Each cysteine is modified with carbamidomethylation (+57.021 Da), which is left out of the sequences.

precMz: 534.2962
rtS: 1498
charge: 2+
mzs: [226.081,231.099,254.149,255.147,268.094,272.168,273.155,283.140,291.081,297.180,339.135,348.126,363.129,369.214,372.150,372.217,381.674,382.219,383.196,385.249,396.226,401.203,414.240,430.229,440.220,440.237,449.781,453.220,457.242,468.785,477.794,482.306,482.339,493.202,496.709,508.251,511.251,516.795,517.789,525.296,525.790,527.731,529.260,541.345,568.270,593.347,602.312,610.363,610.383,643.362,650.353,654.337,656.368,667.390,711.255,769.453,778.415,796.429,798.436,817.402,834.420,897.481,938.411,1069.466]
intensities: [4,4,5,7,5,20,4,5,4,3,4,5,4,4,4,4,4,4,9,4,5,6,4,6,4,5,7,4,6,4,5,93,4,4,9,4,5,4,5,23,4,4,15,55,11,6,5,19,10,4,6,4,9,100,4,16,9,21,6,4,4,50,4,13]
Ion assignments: 667.390 -> y6 | 482.306 -> y4 | 897.481 -> y8 | 525.296 -> parent-H2O(2+) | 796.429 -> b8 | 272.168 -> y2 | 610.363 -> y5 | 568.270 -> b6-H2O | 383.196 -> b4-H2O | 778.415 -> b8-H2O | 255.147 -> y2-NH3 | 650.353 -> y6-NH3 | 401.203 -> b4 | 593.347 -> y5-NH3 | 283.140 -> int. GQP | 254.149 -> b3-H2O | 396.226 -> int. GQPL | 440.237 -> y8-H2O(2+) | 525.790 -> parent-NH3(2+) | 231.099 -> int. TE | 385.249 -> y3 | 440.220 -> b5-H2O
Candidate peptides:
1. GLTEGQPLPR (99%)
Chemical formula: C46H78N14O15
Cleavages seen: 6 of 9
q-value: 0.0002
Neutral mass: 1066.578 Da
Stretches of unproven order: G1-L2, T3-E4, P9-R10

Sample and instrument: The sample was taken from Caulobacter vibrioides NA1000. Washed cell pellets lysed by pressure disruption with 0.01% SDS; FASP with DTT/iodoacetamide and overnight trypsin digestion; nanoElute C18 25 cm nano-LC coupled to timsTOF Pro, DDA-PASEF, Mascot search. Protease for the digest: trypsin. The peptides were measured on timsTOF Pro.